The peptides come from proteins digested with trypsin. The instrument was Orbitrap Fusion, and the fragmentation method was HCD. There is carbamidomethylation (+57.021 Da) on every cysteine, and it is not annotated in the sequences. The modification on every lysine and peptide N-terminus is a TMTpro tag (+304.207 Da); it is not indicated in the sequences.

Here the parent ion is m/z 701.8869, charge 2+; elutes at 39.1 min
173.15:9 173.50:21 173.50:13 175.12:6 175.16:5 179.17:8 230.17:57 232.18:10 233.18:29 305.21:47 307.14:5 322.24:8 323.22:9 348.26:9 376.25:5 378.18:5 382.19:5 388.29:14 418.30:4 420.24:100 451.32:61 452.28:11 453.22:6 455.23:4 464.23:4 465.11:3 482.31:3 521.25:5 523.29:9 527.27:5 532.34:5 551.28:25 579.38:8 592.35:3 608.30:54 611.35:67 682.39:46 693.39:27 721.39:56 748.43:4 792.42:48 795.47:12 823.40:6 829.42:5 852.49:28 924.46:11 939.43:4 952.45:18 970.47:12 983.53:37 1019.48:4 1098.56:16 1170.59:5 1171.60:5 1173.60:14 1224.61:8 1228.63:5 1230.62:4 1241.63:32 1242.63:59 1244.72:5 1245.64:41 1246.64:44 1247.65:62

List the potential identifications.
DMGLACK
How sure: high
Competing matches: n/a

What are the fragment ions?
intact tag 305.21, b1 420.24, y1 451.32, a2 523.29, b2 551.28, b3 608.30, y2 611.35, y3 682.39, a4 693.39, b4 721.39, b5 792.42, y4 795.47, y5 852.49, a6 924.46, b6 952.45, y6 983.53